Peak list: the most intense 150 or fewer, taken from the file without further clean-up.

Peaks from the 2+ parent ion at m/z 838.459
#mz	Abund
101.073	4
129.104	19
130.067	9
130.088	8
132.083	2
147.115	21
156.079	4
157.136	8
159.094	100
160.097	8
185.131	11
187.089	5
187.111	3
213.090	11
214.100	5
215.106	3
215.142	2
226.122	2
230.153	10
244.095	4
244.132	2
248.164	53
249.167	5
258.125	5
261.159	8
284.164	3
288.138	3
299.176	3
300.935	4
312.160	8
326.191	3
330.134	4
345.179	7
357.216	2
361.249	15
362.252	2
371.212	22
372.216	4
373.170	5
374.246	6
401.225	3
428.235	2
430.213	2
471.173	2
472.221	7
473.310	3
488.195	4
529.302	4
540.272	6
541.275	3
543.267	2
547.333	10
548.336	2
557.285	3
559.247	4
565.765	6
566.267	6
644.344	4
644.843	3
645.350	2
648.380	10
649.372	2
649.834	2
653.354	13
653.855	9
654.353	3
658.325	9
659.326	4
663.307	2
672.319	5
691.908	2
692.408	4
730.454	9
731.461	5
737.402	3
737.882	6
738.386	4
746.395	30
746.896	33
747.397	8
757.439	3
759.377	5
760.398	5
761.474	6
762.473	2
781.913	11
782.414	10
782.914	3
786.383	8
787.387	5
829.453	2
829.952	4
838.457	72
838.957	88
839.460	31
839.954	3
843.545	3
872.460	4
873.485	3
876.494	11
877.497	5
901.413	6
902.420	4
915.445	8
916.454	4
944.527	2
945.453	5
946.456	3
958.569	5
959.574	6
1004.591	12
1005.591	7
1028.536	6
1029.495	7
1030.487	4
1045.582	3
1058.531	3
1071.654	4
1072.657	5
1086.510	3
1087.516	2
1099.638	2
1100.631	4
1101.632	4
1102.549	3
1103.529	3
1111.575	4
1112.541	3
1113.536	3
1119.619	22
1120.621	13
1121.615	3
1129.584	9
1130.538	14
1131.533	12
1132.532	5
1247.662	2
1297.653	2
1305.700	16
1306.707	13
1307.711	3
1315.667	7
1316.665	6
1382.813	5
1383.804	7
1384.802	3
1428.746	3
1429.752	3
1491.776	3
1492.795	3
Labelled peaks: 147.115 [y1], 248.164 [y2], 361.249 [y3], 547.333 [y4], 648.380 [y5], 876.494 [y7], 1004.591 [y8], 1119.619 [y9], 1305.700 [y10], 653.354 [y10(2+)], 1491.776 [y11], 746.395 [y11(2+)], 781.913 [y12(2+)], 185.131 [b2], 371.212 [b3], 672.319 [b5], 915.445 [b7], 1028.536 [b8], 1129.584 [b9], 1315.667 [b10], 1428.746 [b11], 129.104 [y1-H2O], 130.088 [y1-NH3], 230.153 [y2-H2O], 644.344 [y10-H2O(2+)], 737.882 [y11-NH3(2+)], 1111.575 [b9-H2O], 1297.653 [b10-H2O], 157.136 [a2], 829.453 [prec-H2O(2+)], 838.457 [prec(2+)], 215.142 [int(IT)], 244.132 [int(DK)], 258.125 [int(AW)], 288.138 [int(TW)], 357.216 [int(KDI)], 373.170 [int(WW)], 401.225 [int(ITW)], 430.213 [int(WDK)], 488.195 [int(WWD)], 159.094 [imm(W)], 160.097 [imm(W) 13C], 249.167 [y2 13C], 362.252 [y3 13C], 372.216 [b3 13C], 548.336 [y4 13C], 644.843 [y10-H2O(2+) 13C], 645.350 [y10-H2O(2+) 13C2], 653.855 [y10(2+) 13C], 654.353 [y10(2+) 13C2], 738.386 [y11-NH3(2+) 13C], 746.896 [y11(2+) 13C], 747.397 [y11(2+) 13C2], 782.414 [y12(2+) 13C], 782.914 [y12(2+) 13C2], 829.952 [prec-H2O(2+) 13C], 838.957 [prec(2+) 13C], 839.460 [prec(2+) 13C2], 877.497 [y7 13C], 916.454 [b7 13C], 1005.591 [y8 13C], 1120.621 [y9 13C], 1121.615 [y9 13C2], 1306.707 [y10 13C], 1307.711 [y10 13C2], 1316.665 [b10 13C], 1429.752 [b11 13C]
Assignment: LAWWDKDITWITK 0.99
Modified residues: none
Bond coverage: 12 of 12
Measured neutral mass: 1674.903 Da

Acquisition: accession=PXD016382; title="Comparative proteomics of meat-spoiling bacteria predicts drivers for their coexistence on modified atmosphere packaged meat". Conditions of this sample: material: bacterial cells; medium: meat simulation medium; time: exponential growth phase. Protein cleavage by trypsin. Spectra from Q Exactive HF-X, fragmentation method HCD.